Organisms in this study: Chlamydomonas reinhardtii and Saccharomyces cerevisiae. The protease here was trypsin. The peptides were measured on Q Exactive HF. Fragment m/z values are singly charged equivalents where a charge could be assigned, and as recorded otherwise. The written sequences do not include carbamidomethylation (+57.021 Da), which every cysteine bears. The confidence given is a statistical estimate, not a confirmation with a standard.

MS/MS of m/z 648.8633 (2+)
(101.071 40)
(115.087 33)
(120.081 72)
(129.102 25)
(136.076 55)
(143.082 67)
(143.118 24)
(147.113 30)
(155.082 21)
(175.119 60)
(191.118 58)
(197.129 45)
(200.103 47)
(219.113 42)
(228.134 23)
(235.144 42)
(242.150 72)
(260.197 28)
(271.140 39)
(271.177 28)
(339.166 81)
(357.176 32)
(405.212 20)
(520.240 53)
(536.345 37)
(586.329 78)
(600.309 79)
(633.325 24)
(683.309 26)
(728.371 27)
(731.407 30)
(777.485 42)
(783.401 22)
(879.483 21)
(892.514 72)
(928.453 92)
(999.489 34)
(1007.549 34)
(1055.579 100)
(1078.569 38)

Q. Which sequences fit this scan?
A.
1. AAVYDLQYILK: firm, 99%

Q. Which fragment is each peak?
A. 147.113: y1, 260.197: y2, 536.345: y4, 777.485: y6, 892.514: y7, 1055.579: y8, 143.082: b2, 242.150: b3, 405.212: b4, 520.240: b5, 633.325: b6, 129.102: y1-H2O, 115.087: a2, 357.176: internal DLQ, 101.071: imm(Q), 136.076: imm(Y)

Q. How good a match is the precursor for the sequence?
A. The m/z calculates to 648.8635, so the error is -0.4 ppm.

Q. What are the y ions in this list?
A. y1, y2, y4, y6, y7 and y8.